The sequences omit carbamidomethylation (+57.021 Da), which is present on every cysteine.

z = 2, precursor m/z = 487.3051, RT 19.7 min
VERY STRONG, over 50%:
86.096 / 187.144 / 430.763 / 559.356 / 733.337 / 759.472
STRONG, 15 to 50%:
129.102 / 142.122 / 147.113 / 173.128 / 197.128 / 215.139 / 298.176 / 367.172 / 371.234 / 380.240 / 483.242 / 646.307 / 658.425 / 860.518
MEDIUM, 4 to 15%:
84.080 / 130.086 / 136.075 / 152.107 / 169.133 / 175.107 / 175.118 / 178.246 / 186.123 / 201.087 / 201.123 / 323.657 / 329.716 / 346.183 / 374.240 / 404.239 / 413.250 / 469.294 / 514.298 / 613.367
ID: LTTVGKQVK [99%]
Explained intensity: 74%
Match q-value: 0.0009
Residues whose order the peaks leave open: G5-K6, Q7-V8
Peak assignments:
- 84.080: K-NH3 immonium
- 86.096: L/I immonium
- 129.102: y1-H2O
- 130.086: y1-NH3
- 147.113: y1
- 173.128: internal TV-CO
- 186.123: internal GK
- 187.144: a2
- 197.128: b2-H2O
- 201.123: internal TV
- 215.139: b2
- 298.176: b3-H2O
- 329.716: y6²⁺
- 371.234: y7-H2O²⁺
- 374.240: y3
- 380.240: y7²⁺
- 413.250: internal VGKQ
- 430.763: y8²⁺
- 559.356: y5
- 658.425: y6
- 759.472: y7
- 860.518: y8

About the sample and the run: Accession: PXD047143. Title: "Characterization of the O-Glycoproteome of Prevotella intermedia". Species sampled: Prevotella intermedia ATCC 25611 = DSM 20706. Conditions of this sample: strain: ATCC 25611. Proteins were subjected to digestion with trypsin. The mass spectrometer used for acquisition was Orbitrap Fusion Lumos.